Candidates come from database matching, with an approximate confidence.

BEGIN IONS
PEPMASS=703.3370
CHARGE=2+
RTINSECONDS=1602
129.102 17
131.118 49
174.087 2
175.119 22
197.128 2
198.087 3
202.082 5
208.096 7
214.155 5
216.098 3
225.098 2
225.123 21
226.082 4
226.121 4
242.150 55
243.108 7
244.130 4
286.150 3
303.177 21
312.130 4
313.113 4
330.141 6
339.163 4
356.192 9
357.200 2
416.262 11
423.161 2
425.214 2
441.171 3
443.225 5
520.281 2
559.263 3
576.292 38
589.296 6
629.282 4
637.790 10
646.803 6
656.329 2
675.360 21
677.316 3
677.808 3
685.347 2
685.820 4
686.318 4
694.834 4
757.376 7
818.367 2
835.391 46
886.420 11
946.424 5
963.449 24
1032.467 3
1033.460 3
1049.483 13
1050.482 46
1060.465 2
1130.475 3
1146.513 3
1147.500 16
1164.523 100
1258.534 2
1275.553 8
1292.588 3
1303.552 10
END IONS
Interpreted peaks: [(175.119, "y_1"), (303.177, "y_2"), (416.262, "y_3"), (576.292, "y_4"), (675.360, "y_5"), (835.391, "y_6"), (963.449, "y_7"), (1050.482, "y_8"), (1164.523, "y_9"), (1292.588, "y_10"), (242.150, "b_2"), (356.192, "b_3"), (443.225, "b_4"), (286.150, "y_2-NH3"), (559.263, "y_4-NH3"), (818.367, "y_6-NH3"), (946.424, "y_7-NH3"), (1032.467, "y_8-H2O"), (1033.460, "y_8-NH3"), (1146.513, "y_9-H2O"), (1147.500, "y_9-NH3"), (1275.553, "y_10-NH3"), (637.790, "y_10-H2O 2+"), (225.123, "b_2-NH3"), (339.163, "b_3-NH3"), (425.214, "b_4-H2O"), (214.155, "a_2"), (174.087, "int(NS-CO)"), (198.087, "int(SQ-H2O)"), (202.082, "int(NS)"), (216.098, "int(SQ)"), (243.108, "int(QN)"), (312.130, "int(QNS-H2O)"), (330.141, "int(QNS)")]
Ranked matches:
* LQNSQC[Carbamidomethyl]VC[Carbamidomethyl]IQR [99%]
Modifications: carbamidomethylation on C6 and carbamidomethylation on C8 | Calculated mass: 1404.6602 Da | Precursor error: -0.5 ppm | Matched intensity: 73% | Species: Dicentrarchus labrax | Precursor neutral mass: 1404.659 Da | Order not fixed by the main ion series: none

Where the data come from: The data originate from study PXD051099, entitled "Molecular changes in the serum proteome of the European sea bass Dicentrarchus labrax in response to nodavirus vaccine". organism=Dicentrarchus labrax. The peptides come from proteins digested with trypsin. MS/MS acquired on Orbitrap Exploris 480.